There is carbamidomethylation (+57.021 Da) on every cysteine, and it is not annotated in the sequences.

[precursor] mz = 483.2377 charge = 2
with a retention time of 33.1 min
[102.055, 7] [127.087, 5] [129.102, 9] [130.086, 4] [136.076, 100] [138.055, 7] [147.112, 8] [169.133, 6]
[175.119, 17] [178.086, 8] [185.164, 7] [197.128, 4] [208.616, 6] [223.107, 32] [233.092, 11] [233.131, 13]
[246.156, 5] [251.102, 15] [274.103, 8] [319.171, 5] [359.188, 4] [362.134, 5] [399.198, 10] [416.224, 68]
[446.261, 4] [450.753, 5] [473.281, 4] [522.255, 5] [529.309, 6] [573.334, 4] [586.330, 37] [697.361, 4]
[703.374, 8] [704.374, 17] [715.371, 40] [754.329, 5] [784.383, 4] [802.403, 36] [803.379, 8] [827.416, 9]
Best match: YSEGLPGSR [99%]
Modified residues: none; Elemental formula: C41H64N12O15; Error: -0.6 ppm; Backbone bonds with an ion: 7 of 8; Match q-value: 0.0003; Species: Marchantia polymorpha; Stretches of unproven order: G7-S8
Assignments: y1 +R 175.119 | y3 +GS 319.171 | y4 +P 416.224 | y4++ 208.616 | y5 +L 529.309 | y6 +G 586.330 | y7 +E 715.371 | y8 +S 802.403 | b2 +YS 251.102 | y4-NH3 399.198 | y7-H2O 697.361 | b2-H2O 233.092 | b3-H2O 362.134 | a2 223.107 | SEG internal 274.103 | immonium E 102.055 | immonium Y 136.076

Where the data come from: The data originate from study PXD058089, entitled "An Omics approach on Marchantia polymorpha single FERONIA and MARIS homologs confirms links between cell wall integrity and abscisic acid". The biological material was derived from Marchantia polymorpha. The sample: run type: fraction series; material: thallus with rhizoids; pooled conditions: Tak-1, Tak-2, Mpfer-1, Mpmri-1; extract: strong cation exchange fractionation; fraction: SCX fraction 6. For digestion, trypsin was used. Measured on Q Exactive Plus (HCD).